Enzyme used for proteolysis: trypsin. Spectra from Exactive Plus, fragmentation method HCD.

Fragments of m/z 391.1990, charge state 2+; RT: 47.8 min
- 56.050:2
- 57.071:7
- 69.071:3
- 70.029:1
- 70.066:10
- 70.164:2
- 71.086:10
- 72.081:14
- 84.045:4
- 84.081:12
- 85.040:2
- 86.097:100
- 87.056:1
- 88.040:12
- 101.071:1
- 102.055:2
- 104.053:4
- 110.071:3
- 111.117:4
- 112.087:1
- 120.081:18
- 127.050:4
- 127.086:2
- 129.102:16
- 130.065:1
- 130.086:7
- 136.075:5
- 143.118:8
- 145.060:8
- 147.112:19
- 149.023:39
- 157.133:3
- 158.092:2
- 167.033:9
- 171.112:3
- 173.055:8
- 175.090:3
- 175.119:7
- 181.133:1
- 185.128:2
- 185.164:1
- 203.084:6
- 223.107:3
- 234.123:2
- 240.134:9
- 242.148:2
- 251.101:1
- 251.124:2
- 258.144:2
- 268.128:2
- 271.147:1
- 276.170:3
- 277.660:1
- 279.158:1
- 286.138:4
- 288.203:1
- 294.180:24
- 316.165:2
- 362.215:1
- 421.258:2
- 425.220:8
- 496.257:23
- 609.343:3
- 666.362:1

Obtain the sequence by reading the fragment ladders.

From precursor m/z 391.1990 and charge 2+, the neutral mass comes to 780.383 Da.

y-ion series, C-terminus onward, starting at 19.018 (water plus a proton):
y1 147.112: +128.094 = K
y2 294.180: +147.068 = F
y3 425.220: +131.040 = M
y4 496.257: +71.037 = A
y5 609.343: +113.086 = L/I
y6 666.362: +57.019 = G
Going from the last y ion to the whole peptide (MH+): 115.03 = D

b ladder (N-terminus first), start = proton (1.007):
b2 173.055: +172.048 = a gap consistent with D + G
b3 286.138: +113.083 = L/I

It matches DGLAMFK, which is 780.384 Da by calculation. The mass differences alone cannot distinguish L from I.

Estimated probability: 0.99
Peaks accounted for: 84.081 K-NH3 immonium; 86.097 L/I immonium; 88.040 a1; 104.053 M immonium; 120.081 F immonium; 129.102 y1-H2O; 130.086 y1-NH3; 143.118 internal GL-CO; 145.060 a2; 147.112 y1; 157.133 internal LA-CO; 171.112 internal GL; 173.055 b2; 175.090 internal AM-CO; 185.128 internal LA; 203.084 internal AM; 242.148 internal GLA; 258.144 a3; 268.128 b3-H2O; 276.170 y2-H2O; 286.138 b3; 294.180 y2; 316.165 internal LAM; 425.220 y3; 496.257 y4; 609.343 y5; 666.362 y6